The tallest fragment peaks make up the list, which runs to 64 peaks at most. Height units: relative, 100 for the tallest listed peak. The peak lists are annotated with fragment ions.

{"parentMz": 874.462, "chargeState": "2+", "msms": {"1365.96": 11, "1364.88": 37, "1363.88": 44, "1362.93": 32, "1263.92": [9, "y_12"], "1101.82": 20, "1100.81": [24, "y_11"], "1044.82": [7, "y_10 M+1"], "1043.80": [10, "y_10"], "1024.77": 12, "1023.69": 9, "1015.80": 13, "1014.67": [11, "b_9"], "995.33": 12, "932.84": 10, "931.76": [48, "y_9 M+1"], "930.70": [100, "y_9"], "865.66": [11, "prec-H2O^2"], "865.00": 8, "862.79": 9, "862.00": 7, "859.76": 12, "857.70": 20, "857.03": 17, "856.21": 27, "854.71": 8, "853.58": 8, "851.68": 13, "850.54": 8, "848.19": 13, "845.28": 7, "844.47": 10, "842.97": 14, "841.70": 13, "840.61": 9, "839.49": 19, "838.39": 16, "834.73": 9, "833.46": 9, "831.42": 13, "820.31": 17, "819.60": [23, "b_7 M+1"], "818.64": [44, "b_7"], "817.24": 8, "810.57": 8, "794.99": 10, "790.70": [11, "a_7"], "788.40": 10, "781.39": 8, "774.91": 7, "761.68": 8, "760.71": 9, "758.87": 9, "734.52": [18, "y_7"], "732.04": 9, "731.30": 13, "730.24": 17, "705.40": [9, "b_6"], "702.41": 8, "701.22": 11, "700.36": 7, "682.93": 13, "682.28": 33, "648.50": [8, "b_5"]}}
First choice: LLEEYGLPVSGSLQDK - 0.99
Mods: none | Molecular formula: C78H126N18O27 | Monoisotopic mass: 1746.9040 Da | Matched intensity: 33% | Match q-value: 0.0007 | Source protein: DUF7722 domain-containing protein (SELMODRAFT_39593, D8QY96) | Position in protein: 26-41 | Organism: Selaginella moellendorffii | Residues the ladder does not order: L1-E4, P8-V9, S10-K16

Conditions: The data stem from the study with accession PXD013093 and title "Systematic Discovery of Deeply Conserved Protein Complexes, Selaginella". organism=Selaginella moellendorffii. The sample: run type: fraction series; material: green tissue; extract: native protein extract, size exclusion chromatography; fraction: SEC fraction 12. The peptides result from digestion with trypsin. Measurements were performed with Orbitrap Fusion Lumos as the instrument. MS2 resolution: low (0.5 m/z tolerance).